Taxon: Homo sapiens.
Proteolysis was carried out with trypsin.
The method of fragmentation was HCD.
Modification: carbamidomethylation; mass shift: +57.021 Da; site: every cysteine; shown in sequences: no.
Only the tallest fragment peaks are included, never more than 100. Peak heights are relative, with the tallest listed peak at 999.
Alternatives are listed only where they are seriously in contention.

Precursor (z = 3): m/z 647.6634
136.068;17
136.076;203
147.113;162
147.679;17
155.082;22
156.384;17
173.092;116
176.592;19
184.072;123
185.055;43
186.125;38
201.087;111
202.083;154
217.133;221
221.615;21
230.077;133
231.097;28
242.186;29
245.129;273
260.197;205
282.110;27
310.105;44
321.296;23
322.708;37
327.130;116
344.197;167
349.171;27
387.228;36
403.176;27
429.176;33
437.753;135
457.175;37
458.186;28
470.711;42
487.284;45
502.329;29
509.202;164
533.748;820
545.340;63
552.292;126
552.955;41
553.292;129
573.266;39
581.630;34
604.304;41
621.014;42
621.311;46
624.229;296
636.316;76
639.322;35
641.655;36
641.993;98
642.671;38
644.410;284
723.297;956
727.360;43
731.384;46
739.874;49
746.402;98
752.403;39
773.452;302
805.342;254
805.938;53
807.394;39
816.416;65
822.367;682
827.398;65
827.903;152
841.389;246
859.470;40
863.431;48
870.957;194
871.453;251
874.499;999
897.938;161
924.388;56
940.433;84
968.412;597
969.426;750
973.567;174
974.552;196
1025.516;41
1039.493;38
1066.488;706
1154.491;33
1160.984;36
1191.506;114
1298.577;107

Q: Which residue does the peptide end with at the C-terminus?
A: K, lysine.

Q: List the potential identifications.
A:
1) AEMERSTYVTEVRELK	very strong

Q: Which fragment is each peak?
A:
* 147.113 = y1
* 260.197 = y2
* 545.340 = y4
* 644.410 = y5
* 322.708 = y5 2+
* 773.452 = y6
* 387.228 = y6 2+
* 874.499 = y7
* 437.753 = y7 2+
* 973.567 = y8
* 487.284 = y8 2+
* 870.957 = y14 2+
* 201.087 = b2
* 805.342 = b7
* 403.176 = b7 2+
* 968.412 = b8
* 841.389 = b14 2+
* 897.938 = b15 2+
* 242.186 = y2-H2O
* 173.092 = a2
* 641.655 = precursor-H2O 3+
* 641.993 = precursor-NH3 3+
* 136.076 = Y immonium
* 871.453 = y14 2+ isotope

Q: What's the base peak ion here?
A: You are looking at y7 at m/z 874.499, which corresponds to the last 7 residues (TEVRELK), charge 1+.

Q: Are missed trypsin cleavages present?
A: 2 found, after R5 and R13.

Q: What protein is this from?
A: Kinectin (KTN1, Q86UP2), residues 1216 to 1231.